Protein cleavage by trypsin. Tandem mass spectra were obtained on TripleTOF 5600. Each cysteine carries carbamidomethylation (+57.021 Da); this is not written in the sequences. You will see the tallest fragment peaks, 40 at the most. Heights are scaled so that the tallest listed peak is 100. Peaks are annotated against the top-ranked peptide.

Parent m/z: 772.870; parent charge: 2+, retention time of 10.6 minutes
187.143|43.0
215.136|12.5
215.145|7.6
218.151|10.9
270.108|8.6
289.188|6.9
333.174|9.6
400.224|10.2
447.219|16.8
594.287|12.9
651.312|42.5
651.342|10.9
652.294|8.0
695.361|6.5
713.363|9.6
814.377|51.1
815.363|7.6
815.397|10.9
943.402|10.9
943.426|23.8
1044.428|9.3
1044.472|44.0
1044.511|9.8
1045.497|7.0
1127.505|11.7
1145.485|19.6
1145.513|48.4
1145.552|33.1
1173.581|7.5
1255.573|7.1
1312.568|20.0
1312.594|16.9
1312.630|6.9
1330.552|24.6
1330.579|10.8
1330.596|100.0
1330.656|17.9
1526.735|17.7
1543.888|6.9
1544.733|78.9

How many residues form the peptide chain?
Peptide length = 14 residues.

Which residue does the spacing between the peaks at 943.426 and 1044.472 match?
A gap of 101.046 fits threonine (T), residue mass 101.048.

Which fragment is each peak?
1330.596 y(12); 1544.733 precursor; 814.377 y(7); 1145.513 y(10); 1044.472 y(9); 187.143 a(2); 651.312 y(6); 943.426 y(8); 1312.568 y(12)-H2O; 447.219 y(4); 594.287 y(5); 215.136 b(2); 1127.505 y(10)-H2O; 218.151 y(2); 400.224 b(4); 333.174 y(3); 1255.573 y(11)-H2O

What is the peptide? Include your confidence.
TIGQTTEYGFNDAK (prob. 99%)

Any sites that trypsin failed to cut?
None present.